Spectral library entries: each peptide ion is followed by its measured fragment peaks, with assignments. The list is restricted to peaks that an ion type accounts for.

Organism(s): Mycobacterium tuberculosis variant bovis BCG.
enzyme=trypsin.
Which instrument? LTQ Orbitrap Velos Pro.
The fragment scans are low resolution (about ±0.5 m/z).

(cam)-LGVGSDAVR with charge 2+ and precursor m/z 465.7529
143.08 149 a1
175.16 42 y1
200.07 51 a2
228.12 408 b2
257.13 25 y2-NH3
327.19 204 b3
345.23 51 y3
384.23 47 b4
443.31 169 a5 or y4-NH3
453.17 44 b5-H2O
456.90 404 precursor-H2O²⁺
460.24 35 y4
529.33 52 y5-H2O
547.30 124 y5
604.31 999 y6
605.29 193 y6 isotope
657.38 215 b7
703.39 537 y7
704.38 125 y7 isotope
756.48 36 b8
760.41 289 y8
761.38 87 y8 isotope
Conf.: good, 85%